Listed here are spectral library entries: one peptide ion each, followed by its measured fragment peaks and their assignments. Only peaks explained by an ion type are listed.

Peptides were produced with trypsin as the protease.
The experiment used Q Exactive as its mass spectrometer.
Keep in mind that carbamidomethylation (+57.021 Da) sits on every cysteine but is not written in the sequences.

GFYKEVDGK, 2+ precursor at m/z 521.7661
[838.431] 6 y7
[675.367] 14 y6
[657.353] 3 y6-H2O
[547.274] 17 y5
[529.263] 5 y5-H2O
[472.240] 2 int. KEVD
[421.211] 3 int. YKE
[418.231] 11 y4
[319.160] 14 y3
[292.166] 10 int. YK
[205.097] 4 b2
[204.135] 42 y2
[187.108] 6 y2-NH3
[186.124] 9 y2-H2O
[177.103] 57 a2
[147.113] 21 y1
[136.076] 97 imm. Y
[130.087] 17 y1-NH3
[129.103] 100 y1-H2O
[120.082] 65 imm. F
Probability correct: 99%

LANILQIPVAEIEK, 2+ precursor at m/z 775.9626
[1139.666] 6 y10
[898.517] 23 y8
[785.441] 100 y7
[639.337] 13 int. PVAEIE
[589.325] 7 y5
[518.285] 9 y4
[510.294] 22 int. PVAEI
[412.255] 16 b4
[397.210] 47 int. PVAE
[389.238] 16 y3
[384.261] 19 a4
[341.221] 6 int. NIL
[299.172] 92 b3
[276.157] 6 y2
[268.166] 17 int. PVA
[258.146] 9 y2-H2O
[185.129] 35 b2
[157.134] 15 a2
[147.113] 19 y1
[130.086] 5 y1-NH3
[129.102] 20 y1-H2O
[101.071] 7 imm. Q
Probability correct: 99%

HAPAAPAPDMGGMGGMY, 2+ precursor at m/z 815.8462
[1318.569] 12 b15
[1261.536] 3 b14
[1073.484] 55 b12
[1015.370] 2 y10
[959.443] 5 b10
[828.400] 23 b9
[672.245] 3 y7
[616.323] 52 b7
[589.209] 3 int. PDMGGM
[588.329] 3 a7
[545.281] 2 b6
[508.736] 6 b11²⁺
[458.172] 8 int. PDMGG
[448.232] 35 b5
[420.236] 9 a5
[408.225] 27 int. PAAPA
[401.149] 5 int. PDMG
[381.179] 9 int. PAPD
[377.194] 19 b4
[344.128] 5 int. PDM
[337.188] 7 int. PAAP
[313.123] 12 y2
[311.171] 3 int. APAA
[303.113] 4 int. GGMG
[246.091] 22 int. MGG
[240.135] 34 int. APA
[213.087] 14 int. PD
[209.104] 83 b2
[189.070] 13 int. MG
[182.082] 25 y1
[181.109] 36 a2
[169.097] 23 int. AP
[161.074] 9 int. MG-CO
[141.103] 10 int. AP-CO
[136.076] 18 imm. Y
[110.072] 29 imm. H
[104.051] 100 imm. M
Probability correct: 99%